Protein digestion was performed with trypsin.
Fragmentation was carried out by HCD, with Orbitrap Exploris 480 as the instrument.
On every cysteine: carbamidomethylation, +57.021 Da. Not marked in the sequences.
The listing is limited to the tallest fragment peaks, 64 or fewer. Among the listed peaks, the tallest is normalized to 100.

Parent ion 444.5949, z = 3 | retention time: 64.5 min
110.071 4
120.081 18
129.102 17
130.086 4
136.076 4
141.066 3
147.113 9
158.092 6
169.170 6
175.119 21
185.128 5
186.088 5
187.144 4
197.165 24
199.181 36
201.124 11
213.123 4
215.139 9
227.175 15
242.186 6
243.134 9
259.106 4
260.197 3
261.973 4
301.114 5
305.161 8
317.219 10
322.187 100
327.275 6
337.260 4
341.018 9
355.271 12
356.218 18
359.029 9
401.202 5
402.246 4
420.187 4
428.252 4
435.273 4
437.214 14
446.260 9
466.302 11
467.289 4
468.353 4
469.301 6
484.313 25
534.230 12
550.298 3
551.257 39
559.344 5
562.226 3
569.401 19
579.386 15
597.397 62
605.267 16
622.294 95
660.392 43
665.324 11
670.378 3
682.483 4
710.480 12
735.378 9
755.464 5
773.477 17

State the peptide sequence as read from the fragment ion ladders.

Precursor m/z 444.5949, charge 3+, neutral mass 1330.763 Da.

y series | from C-terminus | start H2O + H+ (19.018):
y1 175.119: +156.101 = R
y2 322.187: +147.068 = F
y3 437.214: +115.027 = D
y4 551.257: +114.043 = N
y5 622.294: +71.037 = A
y6 735.378: +113.084 = L/I
Step from the last y ion to MH+: 596.39 = residues left unassigned

We read the b series from the N-terminus, starting from a proton (1.007):
b2 242.186: +241.179 = possibly K + L/I (order not shown)
b3 355.271: +113.085 = L/I
b4 484.313: +129.042 = E
b5 597.397: +113.084 = L/I
b6 710.480: +113.083 = L/I

These singly charged ions give only part of the sequence: [241.179]LELLANDFR. Read L as L or I.

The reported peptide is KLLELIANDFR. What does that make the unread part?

The gap of 241.179 is KL, calculated 241.179.
Peptide mass: 1330.761 Da (calculated).

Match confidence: near certain, 99%
Marked peaks:
mz,ion
175.119,y1
322.187,y2
437.214,y3
551.257,y4
622.294,y5
735.378,y6
242.186,b2
355.271,b3
484.313,b4
597.397,b5
710.480,b6
158.092,y1-NH3
305.161,y2-NH3
420.187,y3-NH3
534.230,y4-NH3
605.267,y5-NH3
337.260,b3-H2O
466.302,b4-H2O
467.289,b4-NH3
579.386,b5-H2O
327.275,a3
569.401,a5
682.483,a6
185.128,int. IA
186.088,int. AN
199.181,int. LL-CO
215.139,int. LE-CO
227.175,int. LL
243.134,int. LE
301.114,int. AND
356.218,int. LLE
469.301,int. LLEL
120.081,imm(F)